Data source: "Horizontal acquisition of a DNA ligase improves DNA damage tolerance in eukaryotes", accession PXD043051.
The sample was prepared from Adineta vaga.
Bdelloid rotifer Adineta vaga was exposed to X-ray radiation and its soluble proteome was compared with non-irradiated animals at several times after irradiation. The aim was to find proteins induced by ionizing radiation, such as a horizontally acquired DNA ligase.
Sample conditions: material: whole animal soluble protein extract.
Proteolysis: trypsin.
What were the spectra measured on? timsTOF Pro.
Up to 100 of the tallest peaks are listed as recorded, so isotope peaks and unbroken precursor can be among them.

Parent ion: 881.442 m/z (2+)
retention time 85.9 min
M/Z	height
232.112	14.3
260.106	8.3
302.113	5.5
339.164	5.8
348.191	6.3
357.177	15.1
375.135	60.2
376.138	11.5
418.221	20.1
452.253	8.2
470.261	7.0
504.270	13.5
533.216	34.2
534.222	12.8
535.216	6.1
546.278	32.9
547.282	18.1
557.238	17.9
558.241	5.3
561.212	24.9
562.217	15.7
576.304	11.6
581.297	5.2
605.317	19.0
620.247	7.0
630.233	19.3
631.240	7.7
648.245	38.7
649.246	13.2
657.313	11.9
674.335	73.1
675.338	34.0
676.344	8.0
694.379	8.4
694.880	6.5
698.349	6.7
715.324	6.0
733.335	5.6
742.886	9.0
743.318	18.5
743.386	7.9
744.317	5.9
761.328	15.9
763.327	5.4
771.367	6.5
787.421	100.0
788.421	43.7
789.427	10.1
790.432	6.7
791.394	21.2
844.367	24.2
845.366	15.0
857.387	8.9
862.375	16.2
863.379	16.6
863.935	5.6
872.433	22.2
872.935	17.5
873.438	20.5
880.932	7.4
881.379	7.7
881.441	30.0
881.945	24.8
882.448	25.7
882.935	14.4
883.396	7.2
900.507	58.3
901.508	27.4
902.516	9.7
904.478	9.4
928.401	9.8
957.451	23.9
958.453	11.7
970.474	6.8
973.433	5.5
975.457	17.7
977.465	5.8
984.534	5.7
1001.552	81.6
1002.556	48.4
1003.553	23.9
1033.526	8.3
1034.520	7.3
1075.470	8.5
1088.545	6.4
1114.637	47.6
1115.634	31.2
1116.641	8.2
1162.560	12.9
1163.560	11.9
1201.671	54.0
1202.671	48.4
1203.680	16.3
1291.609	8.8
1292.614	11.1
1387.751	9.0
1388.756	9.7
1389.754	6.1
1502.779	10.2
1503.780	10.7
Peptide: C[+57.0215]VDWSLTLLQQGWR
Posterior probability: 0.99
Molecular formula: C79H120N22O22S
Explained intensity: 82%
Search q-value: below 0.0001
Measured neutral mass: 1760.869 Da
Peak annotations:
a2	232.112
b2	260.106
DW internal	302.113
b3	375.135
b3 13C	376.138
y3	418.221
a4	533.216
a4 13C	534.222
y4	546.278
y4 13C	547.282
b4	561.212
b4 13C	562.217
a5	620.247
b5-18	630.233
b5-18 13C	631.240
b5	648.245
b5 13C	649.246
y5-17	657.313
y5	674.335
y5 13C	675.338
y5 13C2	676.344
y11^2	694.379
y11^2 13C	694.880
a6	733.335
y12-18^2	742.886
b6-18	743.318
y12-18^2 13C	743.386
b6-18 13C	744.317
b6	761.328
y6	787.421
y6 13C	788.421
y6 13C2	789.427
y6 13C3	790.432
b7-18	844.367
b7-18 13C	845.366
b7	862.375
b7 13C	863.379
parent-18^2	872.433
parent-18^2 13C	872.935
parent-18^2 13C2	873.438
parent^2	881.441
parent^2 13C	881.945
parent^2 13C2	882.448
y7	900.507
y7 13C	901.508
y7 13C2	902.516
b8-18	957.451
b8-18 13C	958.453
b8	975.457
y8-17	984.534
y8	1001.552
y8 13C	1002.556
y8 13C2	1003.553
b9	1088.545
y9	1114.637
y9 13C	1115.634
y9 13C2	1116.641
y10	1201.671
y10 13C	1202.671
y10 13C2	1203.680
y11	1387.751
y11 13C	1388.756
y11 13C2	1389.754
y12	1502.779
y12 13C	1503.780